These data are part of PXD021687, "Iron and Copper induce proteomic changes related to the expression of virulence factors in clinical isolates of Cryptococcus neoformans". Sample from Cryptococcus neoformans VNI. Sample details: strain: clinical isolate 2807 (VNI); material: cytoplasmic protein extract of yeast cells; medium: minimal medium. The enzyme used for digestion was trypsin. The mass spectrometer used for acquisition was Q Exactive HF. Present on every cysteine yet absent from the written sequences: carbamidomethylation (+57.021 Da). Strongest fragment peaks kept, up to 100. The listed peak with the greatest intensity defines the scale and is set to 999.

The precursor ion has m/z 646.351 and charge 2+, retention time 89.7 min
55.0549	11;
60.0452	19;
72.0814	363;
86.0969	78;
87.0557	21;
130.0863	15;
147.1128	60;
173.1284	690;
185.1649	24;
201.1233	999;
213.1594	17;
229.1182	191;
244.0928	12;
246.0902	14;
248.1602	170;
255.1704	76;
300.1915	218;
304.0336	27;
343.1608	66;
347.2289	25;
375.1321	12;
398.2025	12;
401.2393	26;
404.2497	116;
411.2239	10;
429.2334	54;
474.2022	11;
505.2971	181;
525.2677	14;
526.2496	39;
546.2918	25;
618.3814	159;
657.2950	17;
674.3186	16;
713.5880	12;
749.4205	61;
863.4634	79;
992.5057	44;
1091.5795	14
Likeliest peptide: SLVENMITGVTK
P(correct): 99%
Also possible: none
Modifications: none | Molecular formula: C55H98N14O19S | Calculated mass: 1290.6853 Da | Matched intensity: 97% | Protein match: Large subunit ribosomal protein L9e (CNAG_00034, J9VDR3) | Position in protein: 76-87 | Observed mass: 1290.687 Da | Residues whose order the peaks leave open: S1-L2
Fragment annotation:
m/z 60.05: a1
m/z 72.08: imm. V
m/z 86.10: imm. L/I
m/z 87.06: imm. N
m/z 130.09: y1-NH3
m/z 147.11: y1
m/z 173.13: a2
m/z 185.16: internal-LV-CO
m/z 201.12: b2
m/z 213.16: internal-LV
m/z 229.12: internal-VE
m/z 244.09: internal-EN
m/z 246.09: internal-NM
m/z 248.16: y2
m/z 300.19: b3
m/z 343.16: internal-VEN
m/z 347.23: y3
m/z 375.13: internal-ENM
m/z 401.24: a4
m/z 404.25: y4
m/z 411.22: b4-H2O
m/z 429.23: b4
m/z 474.20: internal-VENM
m/z 505.30: y5
m/z 525.27: b5-H2O
m/z 526.25: b5-NH3
m/z 546.29: y10²⁺
m/z 618.38: y6
m/z 657.30: b6-NH3
m/z 674.32: b6
m/z 749.42: y7
m/z 863.46: y8
m/z 992.51: y9
m/z 1091.58: y10